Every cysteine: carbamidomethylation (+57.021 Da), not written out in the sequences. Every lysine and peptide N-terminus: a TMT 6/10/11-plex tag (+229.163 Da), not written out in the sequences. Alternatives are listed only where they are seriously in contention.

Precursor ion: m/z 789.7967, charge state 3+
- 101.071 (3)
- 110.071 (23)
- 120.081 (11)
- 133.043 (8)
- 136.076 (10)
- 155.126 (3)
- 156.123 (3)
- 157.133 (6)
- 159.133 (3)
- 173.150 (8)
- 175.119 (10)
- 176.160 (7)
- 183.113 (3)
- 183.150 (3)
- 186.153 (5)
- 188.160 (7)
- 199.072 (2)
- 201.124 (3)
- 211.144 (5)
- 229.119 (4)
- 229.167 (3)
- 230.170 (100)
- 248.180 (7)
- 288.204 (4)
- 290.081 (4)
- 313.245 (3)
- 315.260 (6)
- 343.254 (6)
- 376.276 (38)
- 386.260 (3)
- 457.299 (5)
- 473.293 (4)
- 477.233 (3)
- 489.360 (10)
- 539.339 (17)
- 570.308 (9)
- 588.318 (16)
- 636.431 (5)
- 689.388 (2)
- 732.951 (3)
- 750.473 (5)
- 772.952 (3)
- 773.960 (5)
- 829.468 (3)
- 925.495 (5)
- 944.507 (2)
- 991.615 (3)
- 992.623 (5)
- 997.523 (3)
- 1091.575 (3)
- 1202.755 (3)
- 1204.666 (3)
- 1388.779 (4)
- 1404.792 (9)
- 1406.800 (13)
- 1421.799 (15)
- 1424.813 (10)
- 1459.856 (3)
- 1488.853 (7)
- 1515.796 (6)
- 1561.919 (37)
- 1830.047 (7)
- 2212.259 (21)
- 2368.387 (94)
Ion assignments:
- imm(Q), 101.071
- imm(Y), 136.076
- whole tag, 230.170
- a1, 315.260
- b1, 343.254
- y1, 376.276
- b2, 457.299
- y2, 539.339
Leading candidate: LNLESSKQELIDYK
Certainty: good, 90%
Other possibilities: none
Mods: only the fixed ones | Molecular formula: C98[13C]12H182N21[15N]3O32 | Share of listed intensity explained: 29% | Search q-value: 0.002 | Protein match: Golgin subfamily A member 5 (GOLGA5, Q8TBA6) | Order not fixed by the main ion series: L3-D12

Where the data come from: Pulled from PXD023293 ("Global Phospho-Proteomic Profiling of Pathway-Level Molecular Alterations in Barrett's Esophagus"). The sample was taken from Homo sapiens. Sample details: material: esophageal biopsy; multiplexed: Barrett's esophagus, paired adjacent normal and non-Barrett's control biopsies. For digestion, trypsin was used. The mass spectrometer used for acquisition was Q Exactive HF-X. The software merged each recognised isotope cluster into one peak at charge 1.